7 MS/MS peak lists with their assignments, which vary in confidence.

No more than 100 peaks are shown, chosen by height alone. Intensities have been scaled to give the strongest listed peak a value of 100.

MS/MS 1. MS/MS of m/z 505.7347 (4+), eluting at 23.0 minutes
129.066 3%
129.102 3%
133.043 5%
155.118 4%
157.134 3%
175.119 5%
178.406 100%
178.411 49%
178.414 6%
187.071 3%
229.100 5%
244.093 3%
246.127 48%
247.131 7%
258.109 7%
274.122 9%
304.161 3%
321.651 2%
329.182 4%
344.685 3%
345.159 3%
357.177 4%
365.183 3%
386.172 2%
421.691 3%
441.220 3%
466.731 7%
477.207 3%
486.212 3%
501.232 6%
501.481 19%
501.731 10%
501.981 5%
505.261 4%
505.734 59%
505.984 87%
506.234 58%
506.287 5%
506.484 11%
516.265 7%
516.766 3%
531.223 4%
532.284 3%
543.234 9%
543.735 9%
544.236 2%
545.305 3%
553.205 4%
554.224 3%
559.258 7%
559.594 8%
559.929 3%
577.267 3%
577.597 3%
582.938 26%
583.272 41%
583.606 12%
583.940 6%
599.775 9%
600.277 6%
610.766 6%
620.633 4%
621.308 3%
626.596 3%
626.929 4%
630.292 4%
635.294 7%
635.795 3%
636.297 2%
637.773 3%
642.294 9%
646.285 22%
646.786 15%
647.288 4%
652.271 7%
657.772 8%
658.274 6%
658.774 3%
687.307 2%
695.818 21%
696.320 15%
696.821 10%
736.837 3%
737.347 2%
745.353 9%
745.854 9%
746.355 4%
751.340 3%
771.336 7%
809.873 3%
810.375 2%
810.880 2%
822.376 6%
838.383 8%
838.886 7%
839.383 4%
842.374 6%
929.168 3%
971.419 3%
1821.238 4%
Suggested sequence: none found

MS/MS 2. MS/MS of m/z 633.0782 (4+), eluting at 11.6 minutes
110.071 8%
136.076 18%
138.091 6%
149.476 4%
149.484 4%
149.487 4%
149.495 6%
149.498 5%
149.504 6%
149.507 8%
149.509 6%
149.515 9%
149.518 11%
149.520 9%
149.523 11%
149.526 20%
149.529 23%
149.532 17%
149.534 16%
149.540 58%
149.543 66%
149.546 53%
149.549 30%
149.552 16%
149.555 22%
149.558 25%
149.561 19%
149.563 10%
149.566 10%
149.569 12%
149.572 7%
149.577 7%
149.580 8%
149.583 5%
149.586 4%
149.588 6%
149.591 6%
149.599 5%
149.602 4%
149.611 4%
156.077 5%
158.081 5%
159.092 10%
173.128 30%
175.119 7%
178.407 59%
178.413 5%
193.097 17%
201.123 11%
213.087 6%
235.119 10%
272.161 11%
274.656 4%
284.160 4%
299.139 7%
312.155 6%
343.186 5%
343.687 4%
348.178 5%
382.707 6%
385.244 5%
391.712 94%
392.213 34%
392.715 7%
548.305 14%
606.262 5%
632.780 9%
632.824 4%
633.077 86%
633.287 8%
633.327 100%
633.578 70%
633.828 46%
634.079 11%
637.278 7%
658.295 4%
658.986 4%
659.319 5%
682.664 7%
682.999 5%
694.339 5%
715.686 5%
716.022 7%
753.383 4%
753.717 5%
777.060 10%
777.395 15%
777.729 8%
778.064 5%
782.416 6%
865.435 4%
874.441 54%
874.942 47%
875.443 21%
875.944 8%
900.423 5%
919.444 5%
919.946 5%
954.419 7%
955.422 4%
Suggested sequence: SLALVAH[Oxidation]TGYLPHQQDPHHVHR (prob. 0.20); or SLALVAHTGYLP[Oxidation]HQQDPHHVHR (prob. 0.20); or SLALVAHTGYLPH[Oxidation]QQDPHHVHR (prob. 0.10)
The doubt is over which residue is modified.
Fragment ions for the first candidate:
- 175.119: y1 +R
- 548.305: y4 +HVH
- 274.656: y4^2+
- 343.186: y5^2+ +H
- 782.416: y6 +P
- 391.712: y6^2+
- 694.339: y11^2+
- 658.986: y16^3+
- 682.664: y17^3+ +A
- 715.686: y18^3+ +V
- 753.383: y19^3+ +L
- 777.060: y20^3+ +A
- 201.123: b2 +SL
- 272.161: b3 +A
- 385.244: b4 +L
- 874.441: b16^2+
- 865.435: b16-H2O^2+
- 173.128: a2
- 633.077: p^4+
- 606.262: int(PHQQD)
- 110.071: immonium H
- 136.076: immonium Y
- 343.687: y5^2+ isotope
- 392.213: y6^2+ isotope
- 392.715: y6^2+ 2nd isotope
- 633.327: p^4+ isotope
- 633.578: p^4+ 2nd isotope
- 633.828: p^4+ 3rd isotope
- 659.319: y16^3+ isotope
- 682.999: y17^3+ isotope
- 716.022: y18^3+ isotope
- 753.717: y19^3+ isotope
- 777.395: y20^3+ isotope
- 777.729: y20^3+ 2nd isotope
- 778.064: y20^3+ 3rd isotope
- 874.942: b16^2+ isotope
- 875.443: b16^2+ 2nd isotope
- 875.944: b16^2+ 3rd isotope

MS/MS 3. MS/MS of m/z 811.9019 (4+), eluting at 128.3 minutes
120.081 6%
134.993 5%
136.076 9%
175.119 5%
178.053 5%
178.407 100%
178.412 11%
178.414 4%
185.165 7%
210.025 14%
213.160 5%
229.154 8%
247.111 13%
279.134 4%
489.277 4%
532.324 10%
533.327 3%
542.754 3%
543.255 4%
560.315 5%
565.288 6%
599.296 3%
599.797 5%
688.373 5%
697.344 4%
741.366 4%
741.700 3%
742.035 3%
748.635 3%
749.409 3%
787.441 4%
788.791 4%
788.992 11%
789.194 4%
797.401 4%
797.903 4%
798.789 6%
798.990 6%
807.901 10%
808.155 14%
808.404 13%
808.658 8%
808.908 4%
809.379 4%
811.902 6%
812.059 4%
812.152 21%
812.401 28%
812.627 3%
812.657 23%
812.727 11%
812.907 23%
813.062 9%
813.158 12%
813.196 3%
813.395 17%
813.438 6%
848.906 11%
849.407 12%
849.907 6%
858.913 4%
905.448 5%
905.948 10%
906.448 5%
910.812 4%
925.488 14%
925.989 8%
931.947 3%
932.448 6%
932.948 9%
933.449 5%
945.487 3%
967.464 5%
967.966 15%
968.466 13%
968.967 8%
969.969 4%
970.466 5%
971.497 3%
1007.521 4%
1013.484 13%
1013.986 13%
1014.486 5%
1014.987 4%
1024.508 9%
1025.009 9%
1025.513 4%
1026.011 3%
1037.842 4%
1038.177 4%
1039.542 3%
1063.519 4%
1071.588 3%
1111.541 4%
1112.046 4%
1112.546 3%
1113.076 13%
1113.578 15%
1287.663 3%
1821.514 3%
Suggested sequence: QNRDEVLDNLLAFVC[Carbamidomethyl]DIRP[Oxidation]EIHENYR (prob. 0.20); or QNRDEVLDNLLAFVC[Carbamidomethyl]DIRPEIH[Oxidation]ENYR (prob. 0.15)
The doubt is over which residue is modified.
Fragment ions for the first candidate:
- 175.119: y1 +R
- 809.379: y12^2+
- 858.913: y13^2+ +V
- 932.448: y14^2+ +F
- 967.966: y15^2+ +A
- 1024.508: y16^2+ +L
- 542.754: b9^2+
- 599.296: b10^2+ +L
- 811.902: p^4+
- 120.081: immonium F
- 136.076: immonium Y
- 599.797: b10^2+ isotope
- 812.152: p^4+ isotope
- 812.401: p^4+ 2nd isotope
- 812.657: p^4+ 3rd isotope
- 932.948: y14^2+ isotope
- 933.449: y14^2+ 2nd isotope
- 968.466: y15^2+ isotope
- 968.967: y15^2+ 2nd isotope
- 1025.009: y16^2+ isotope
- 1025.513: y16^2+ 2nd isotope
- 1026.011: y16^2+ 3rd isotope

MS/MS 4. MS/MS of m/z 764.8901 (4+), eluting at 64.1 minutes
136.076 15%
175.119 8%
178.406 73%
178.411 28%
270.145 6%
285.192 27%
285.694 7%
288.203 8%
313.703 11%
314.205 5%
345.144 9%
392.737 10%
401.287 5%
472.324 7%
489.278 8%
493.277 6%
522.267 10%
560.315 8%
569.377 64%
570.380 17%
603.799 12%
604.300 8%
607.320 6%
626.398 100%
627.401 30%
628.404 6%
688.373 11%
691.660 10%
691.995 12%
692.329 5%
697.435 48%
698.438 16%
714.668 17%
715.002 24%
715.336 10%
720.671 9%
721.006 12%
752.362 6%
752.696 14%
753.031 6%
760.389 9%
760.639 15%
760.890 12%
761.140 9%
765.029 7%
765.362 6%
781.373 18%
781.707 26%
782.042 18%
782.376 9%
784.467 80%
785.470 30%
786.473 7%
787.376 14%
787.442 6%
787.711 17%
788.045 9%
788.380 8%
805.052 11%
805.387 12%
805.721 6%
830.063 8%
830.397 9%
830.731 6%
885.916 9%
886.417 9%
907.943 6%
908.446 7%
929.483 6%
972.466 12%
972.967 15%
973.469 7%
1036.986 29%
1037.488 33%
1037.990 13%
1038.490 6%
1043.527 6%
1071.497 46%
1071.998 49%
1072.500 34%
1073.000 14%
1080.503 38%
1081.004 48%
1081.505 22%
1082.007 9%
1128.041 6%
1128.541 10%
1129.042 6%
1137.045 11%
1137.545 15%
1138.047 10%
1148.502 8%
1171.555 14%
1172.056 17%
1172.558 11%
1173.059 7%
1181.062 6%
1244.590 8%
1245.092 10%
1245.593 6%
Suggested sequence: LEIHGGPPQNYIAS[Formyl]HTAEESLSAGPAILR (prob. 0.70); or LEIHGGPPQNYIASHT[Formyl]AEESLSAGPAILR (prob. 0.15)
The doubt is over which residue is modified.
Fragment ions for the first candidate:
- 175.119: y1 +R
- 288.203: y2 +L
- 401.287: y3 +I
- 472.324: y4 +A
- 569.377: y5 +P
- 285.192: y5^2+
- 626.398: y6 +G
- 313.703: y6^2+
- 697.435: y7 +A
- 784.467: y8 +S
- 392.737: y8^2+
- 493.277: b4
- 607.320: b6 +GG
- 929.483: b9 +PPQ
- 1043.527: b10 +N
- 522.267: b10^2+
- 603.799: b11^2+ +Y
- 907.943: b17^2+
- 972.466: b18^2+ +E
- 1036.986: b19^2+ +E
- 691.660: b19^3+
- 1080.503: b20^2+ +S
- 720.671: b20^3+
- 1137.045: b21^2+ +L
- 787.376: b22^3+ +S
- 1244.590: b24^2+ +AG
- 830.063: b24^3+
- 1071.497: b20-H2O^2+
- 1128.041: b21-H2O^2+
- 1128.541: b21-NH3^2+
- 1171.555: b22-H2O^2+
- 760.389: p-H2O^4+
- 760.639: p-NH3^4+
- 136.076: immonium Y
- 285.694: y5^2+ isotope
- 314.205: y6^2+ isotope
- 570.380: y5 isotope
- 604.300: b11^2+ isotope
- 627.401: y6 isotope
- 628.404: y6 2nd isotope
- 691.995: b19^3+ isotope
- 692.329: b19^3+ 2nd isotope
- 698.438: y7 isotope
- 721.006: b20^3+ isotope
- 760.890: p-NH3^4+ isotope
- 761.140: p-NH3^4+ 2nd isotope
- 785.470: y8 isotope
- 786.473: y8 2nd isotope
- 787.711: b22^3+ isotope
- 788.045: b22^3+ 2nd isotope
- 788.380: b22^3+ 3rd isotope
- 830.397: b24^3+ isotope
- 830.731: b24^3+ 2nd isotope
- 908.446: b17^2+ isotope
- 972.967: b18^2+ isotope
- 973.469: b18^2+ 2nd isotope
- 1037.488: b19^2+ isotope
- 1037.990: b19^2+ 2nd isotope
- 1038.490: b19^2+ 3rd isotope
- 1071.998: b20-H2O^2+ isotope
- 1072.500: b20-H2O^2+ 2nd isotope
- 1073.000: b20-H2O^2+ 3rd isotope
- 1081.004: b20^2+ isotope
- 1081.505: b20^2+ 2nd isotope
- 1082.007: b20^2+ 3rd isotope
- 1129.042: b21-NH3^2+ isotope
- 1137.545: b21^2+ isotope
- 1138.047: b21^2+ 2nd isotope
- 1172.056: b22-H2O^2+ isotope
- 1172.558: b22-H2O^2+ 2nd isotope
- 1173.059: b22-H2O^2+ 3rd isotope
- 1245.092: b24^2+ isotope
- 1245.593: b24^2+ 2nd isotope

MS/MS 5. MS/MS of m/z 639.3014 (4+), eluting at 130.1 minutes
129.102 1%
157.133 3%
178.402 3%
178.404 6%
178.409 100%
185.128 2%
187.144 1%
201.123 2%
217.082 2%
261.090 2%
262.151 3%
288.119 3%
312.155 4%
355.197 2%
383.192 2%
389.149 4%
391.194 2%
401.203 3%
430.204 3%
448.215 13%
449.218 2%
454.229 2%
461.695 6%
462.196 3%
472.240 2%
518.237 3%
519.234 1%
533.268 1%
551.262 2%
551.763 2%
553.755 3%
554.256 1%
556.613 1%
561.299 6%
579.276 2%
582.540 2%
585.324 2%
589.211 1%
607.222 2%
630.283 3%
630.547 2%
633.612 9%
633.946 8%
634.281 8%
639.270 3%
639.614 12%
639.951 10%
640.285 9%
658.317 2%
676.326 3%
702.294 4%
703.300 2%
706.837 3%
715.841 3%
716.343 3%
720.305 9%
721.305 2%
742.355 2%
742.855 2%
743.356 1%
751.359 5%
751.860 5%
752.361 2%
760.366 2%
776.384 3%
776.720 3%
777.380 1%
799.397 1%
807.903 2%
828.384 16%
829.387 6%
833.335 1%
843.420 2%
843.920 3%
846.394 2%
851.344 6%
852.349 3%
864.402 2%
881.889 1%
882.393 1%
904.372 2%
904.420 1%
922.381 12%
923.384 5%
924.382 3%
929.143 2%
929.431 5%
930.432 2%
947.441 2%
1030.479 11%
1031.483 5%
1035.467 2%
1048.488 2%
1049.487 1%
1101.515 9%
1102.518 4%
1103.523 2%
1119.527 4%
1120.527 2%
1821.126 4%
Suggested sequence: MEQMSLMALADTIATTST[Dehydrated]DIGESR (prob. 0.55); or MEQMSLMALADTIATTSTD[Dehydrated]IGESR (prob. 0.15); or MEQMSLMALADTIATT[Dehydrated]STDIGESR (prob. 0.15)
The doubt is over which residue is modified.
Fragment ions for the first candidate:
- 262.151: y2 +SR
- 391.194: y3 +E
- 448.215: y4 +G
- 561.299: y5 +I
- 676.326: y6 +D
- 846.394: y8 +ST[Dehydrated]
- 947.441: y9 +T
- 1048.488: y10 +T
- 1119.527: y11 +A
- 760.366: y15^2+
- 261.090: b2 +ME
- 389.149: b3 +Q
- 607.222: b5 +MS
- 720.305: b6 +L
- 851.344: b7 +M
- 922.381: b8 +A
- 1035.467: b9 +L
- 430.204: y4-H2O
- 658.317: y6-H2O
- 828.384: y8-H2O
- 929.431: y9-H2O
- 1030.479: y10-H2O
- 1101.515: y11-H2O
- 551.262: y11-H2O^2+
- 715.841: y14-H2O^2+
- 751.359: y15-H2O^2+
- 807.903: y16-H2O^2+
- 843.420: y17-H2O^2+
- 589.211: b5-H2O
- 702.294: b6-H2O
- 833.335: b7-H2O
- 904.372: b8-H2O
- 157.133: int(AL-CO)
- 185.128: int(AL)
- 201.123: int(SL)
- 217.082: int(DT)
- 288.119: int(ADT)
- 312.155: int(T[Dehydrated]DI)
- 401.203: int(LADT)
- 449.218: y4 isotope
- 551.763: y11-H2O^2+ isotope
- 703.300: b6-H2O isotope
- 716.343: y14-H2O^2+ isotope
- 721.305: b6 isotope
- 751.860: y15-H2O^2+ isotope
- 752.361: y15-H2O^2+ 2nd isotope
- 829.387: y8-H2O isotope
- 843.920: y17-H2O^2+ isotope
- 852.349: b7 isotope
- 923.384: b8 isotope
- 924.382: b8 2nd isotope
- 930.432: y9-H2O isotope
- 1031.483: y10-H2O isotope
- 1049.487: y10 isotope
- 1102.518: y11-H2O isotope
- 1103.523: y11-H2O 2nd isotope
- 1120.527: y11 isotope

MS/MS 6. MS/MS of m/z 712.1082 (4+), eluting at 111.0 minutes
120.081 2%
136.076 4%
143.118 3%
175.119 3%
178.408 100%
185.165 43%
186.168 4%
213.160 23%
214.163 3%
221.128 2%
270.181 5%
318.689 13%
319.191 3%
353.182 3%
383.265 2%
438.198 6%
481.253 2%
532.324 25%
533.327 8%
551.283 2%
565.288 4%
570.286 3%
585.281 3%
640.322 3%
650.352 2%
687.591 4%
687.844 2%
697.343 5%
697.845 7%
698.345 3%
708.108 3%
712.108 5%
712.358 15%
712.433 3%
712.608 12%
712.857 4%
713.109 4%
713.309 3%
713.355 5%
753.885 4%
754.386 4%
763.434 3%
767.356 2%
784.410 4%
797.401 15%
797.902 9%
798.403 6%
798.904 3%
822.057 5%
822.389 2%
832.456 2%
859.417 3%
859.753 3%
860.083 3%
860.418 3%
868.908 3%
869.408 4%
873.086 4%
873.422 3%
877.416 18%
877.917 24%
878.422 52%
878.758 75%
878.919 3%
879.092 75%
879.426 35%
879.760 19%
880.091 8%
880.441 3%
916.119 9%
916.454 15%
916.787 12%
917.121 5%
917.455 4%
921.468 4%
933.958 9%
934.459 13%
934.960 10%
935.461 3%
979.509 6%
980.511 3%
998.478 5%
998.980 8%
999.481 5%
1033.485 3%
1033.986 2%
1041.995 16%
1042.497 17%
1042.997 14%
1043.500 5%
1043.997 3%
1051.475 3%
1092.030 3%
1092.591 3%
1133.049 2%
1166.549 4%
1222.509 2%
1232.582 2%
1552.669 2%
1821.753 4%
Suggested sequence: VLGID[Dehydrated]SPVSELC[Carbamidomethyl]SLNINMHHDPFLR (prob. 0.85)
Theoretical neutral mass: 2844.4051 Da; Error: -0.5 ppm; Matched intensity: 73%; Cleavages seen: 17 of 24; Order not fixed by the main ion series: D5-V8, N17-M18, H20-D21, P22-L24
Fragment ions:
- 175.119: y1 +R
- 532.324: y4 +PFL
- 784.410: y6 +HD
- 921.468: y7 +H
- 1166.549: y9 +NM
- 640.322: y10^2+ +I
- 697.343: y11^2+ +N
- 753.885: y12^2+ +L
- 797.401: y13^2+ +S
- 877.416: y14^2+ +C[Carbamidomethyl]
- 585.281: y14^3+
- 933.958: y15^2+ +L
- 998.478: y16^2+ +E
- 1041.995: y17^2+ +S
- 859.417: y22^3+
- 878.422: y23^3+ +G
- 916.119: y24^3+ +L
- 213.160: b2 +VL
- 270.181: b3 +G
- 383.265: b4 +I
- 763.434: b8
- 979.509: b10 +SE
- 1092.591: b11 +L
- 868.908: y14-NH3^2+
- 832.456: b9-H2O
- 185.165: a2
- 712.108: p^4+
- 120.081: immonium F
- 186.168: a2 isotope
- 214.163: b2 isotope
- 533.327: y4 isotope
- 697.845: y11^2+ isotope
- 698.345: y11^2+ 2nd isotope
- 712.358: p^4+ isotope
- 712.608: p^4+ 2nd isotope
- 712.857: p^4+ 3rd isotope
- 754.386: y12^2+ isotope
- 797.902: y13^2+ isotope
- 798.403: y13^2+ 2nd isotope
- 798.904: y13^2+ 3rd isotope
- 859.753: y22^3+ isotope
- 860.083: y22^3+ 2nd isotope
- 860.418: y22^3+ 3rd isotope
- 869.408: y14-NH3^2+ isotope
- 877.917: y14^2+ isotope
- 878.758: y23^3+ isotope
- 879.092: y23^3+ 2nd isotope
- 879.426: y23^3+ 3rd isotope
- 916.454: y24^3+ isotope
- 916.787: y24^3+ 2nd isotope
- 917.121: y24^3+ 3rd isotope
- 934.459: y15^2+ isotope
- 934.960: y15^2+ 2nd isotope
- 935.461: y15^2+ 3rd isotope
- 980.511: b10 isotope
- 998.980: y16^2+ isotope
- 999.481: y16^2+ 2nd isotope
- 1042.497: y17^2+ isotope
- 1042.997: y17^2+ 2nd isotope
- 1043.500: y17^2+ 3rd isotope

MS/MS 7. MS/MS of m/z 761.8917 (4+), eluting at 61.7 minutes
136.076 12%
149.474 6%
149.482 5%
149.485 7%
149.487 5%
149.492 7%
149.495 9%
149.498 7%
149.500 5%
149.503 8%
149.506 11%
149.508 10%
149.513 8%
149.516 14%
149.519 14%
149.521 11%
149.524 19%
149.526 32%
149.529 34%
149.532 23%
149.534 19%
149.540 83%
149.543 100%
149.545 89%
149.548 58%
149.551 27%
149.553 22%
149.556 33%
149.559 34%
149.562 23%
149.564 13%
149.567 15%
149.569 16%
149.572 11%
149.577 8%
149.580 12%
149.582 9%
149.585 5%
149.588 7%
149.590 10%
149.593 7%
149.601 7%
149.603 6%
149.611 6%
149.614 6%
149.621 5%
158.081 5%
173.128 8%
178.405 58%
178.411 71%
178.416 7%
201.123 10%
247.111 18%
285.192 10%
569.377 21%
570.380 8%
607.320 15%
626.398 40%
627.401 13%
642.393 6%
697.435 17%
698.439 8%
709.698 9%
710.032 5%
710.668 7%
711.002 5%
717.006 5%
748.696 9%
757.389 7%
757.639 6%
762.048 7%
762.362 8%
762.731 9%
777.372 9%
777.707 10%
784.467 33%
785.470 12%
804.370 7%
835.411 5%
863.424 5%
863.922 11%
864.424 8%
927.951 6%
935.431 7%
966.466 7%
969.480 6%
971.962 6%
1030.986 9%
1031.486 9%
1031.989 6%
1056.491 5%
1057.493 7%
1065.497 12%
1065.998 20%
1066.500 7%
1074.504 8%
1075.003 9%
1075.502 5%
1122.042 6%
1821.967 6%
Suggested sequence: LEIHGGP[Oxidation]PQNYIASHTAEESLSAGPAILR (prob. 0.15); or LEIHGGPP[Oxidation]QNYIASHTAEESLSAGPAILR (prob. 0.15); or LEIHGGPPQNYIASH[Oxidation]TAEESLSAGPAILR (prob. 0.05)
The doubt is over which residue is modified.
Fragment ions for the first candidate:
- 569.377: y5
- 285.192: y5^2+
- 626.398: y6 +G
- 697.435: y7 +A
- 784.467: y8 +S
- 607.320: b6
- 966.466: b18^2+
- 1030.986: b19^2+ +E
- 1074.504: b20^2+ +S
- 1065.497: b20-H2O^2+
- 1065.998: b20-NH3^2+
- 1122.042: b21-H2O^2+
- 757.389: p-H2O^4+
- 757.639: p-NH3^4+
- 136.076: immonium Y
- 570.380: y5 isotope
- 627.401: y6 isotope
- 698.439: y7 isotope
- 785.470: y8 isotope
- 1031.486: b19^2+ isotope
- 1031.989: b19^2+ 2nd isotope
- 1066.500: b20-NH3^2+ isotope
- 1075.003: b20^2+ isotope
- 1075.502: b20^2+ 2nd isotope

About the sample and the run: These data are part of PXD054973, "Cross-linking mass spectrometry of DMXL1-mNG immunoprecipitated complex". The sample analysed here came from Homo sapiens. Cross-linking mass spectrometry was used to capture protein interactions within the DMXL1 complex, which relates to V-ATPase. DMXL1 tagged with mNeonGreen was affinity-purified from U2OS cells and the immune complexes were cross-linked on beads with DSSO. Anti-mNG nanobody bead immunoprecipitation, on-bead DSSO cross-linking, LysC/trypsin digestion, SCX fractionation into 11 pooled fractions plus unfractionated; C18 90-min gradient, Orbitrap Fusion Lumos with FAIMS Pro, stepped HCD MS2. The sample was digested using trypsin. For these measurements the instrument was Orbitrap Fusion Lumos and fragmentation was done by HCD.